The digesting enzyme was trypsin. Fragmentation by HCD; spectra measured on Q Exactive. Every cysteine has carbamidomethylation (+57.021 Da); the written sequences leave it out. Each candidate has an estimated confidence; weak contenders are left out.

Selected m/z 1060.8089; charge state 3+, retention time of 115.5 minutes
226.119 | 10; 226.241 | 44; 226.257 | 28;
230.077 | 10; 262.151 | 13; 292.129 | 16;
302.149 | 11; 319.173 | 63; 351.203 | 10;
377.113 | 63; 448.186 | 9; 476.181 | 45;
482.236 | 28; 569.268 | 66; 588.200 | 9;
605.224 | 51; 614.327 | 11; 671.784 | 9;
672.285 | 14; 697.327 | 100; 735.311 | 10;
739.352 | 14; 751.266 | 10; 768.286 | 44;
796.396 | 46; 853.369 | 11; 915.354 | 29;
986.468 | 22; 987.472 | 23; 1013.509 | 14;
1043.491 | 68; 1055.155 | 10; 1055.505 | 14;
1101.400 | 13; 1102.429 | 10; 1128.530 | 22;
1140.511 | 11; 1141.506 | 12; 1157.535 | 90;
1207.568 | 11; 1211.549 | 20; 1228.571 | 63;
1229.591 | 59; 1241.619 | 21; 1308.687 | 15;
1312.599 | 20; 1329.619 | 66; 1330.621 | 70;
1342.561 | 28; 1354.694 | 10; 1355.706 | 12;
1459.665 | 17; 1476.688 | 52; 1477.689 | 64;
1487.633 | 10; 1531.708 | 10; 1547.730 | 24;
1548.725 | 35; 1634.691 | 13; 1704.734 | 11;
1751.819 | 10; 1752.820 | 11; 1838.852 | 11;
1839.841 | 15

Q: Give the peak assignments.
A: y2 262.151; y3 319.173; y4 482.236; y5 569.268; y6 697.327; y7 796.396; y8 986.468; y9 1043.491; y10 1157.535; y11 1228.571; y12 1329.619; y13 1476.688; y14 1547.730; y16 1751.819; y17 1838.852; b2 230.077; b3 377.113; b4 476.181; b5 605.224; b6 768.286; b7 915.354; b11 1342.561; b15 1704.734; y3-NH3 302.149; y10-NH3 1140.511; y11-NH3 1211.549; y12-NH3 1312.599; y13-NH3 1459.665; b5-NH3 588.200; b6-NH3 751.266; a4 448.186; int SGF 292.129; y8 M+1 987.472; y10-NH3 M+1 1141.506; y12 M+1 1330.621; y13 M+1 1477.689; y14 M+1 1548.725; y16 M+1 1752.820; y17 M+1 1839.841

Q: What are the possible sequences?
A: NDM[+15.9949]VEYFGEQLSGFAFTANGW[+3.9949]VQSYGSR
Reliability: good, 90%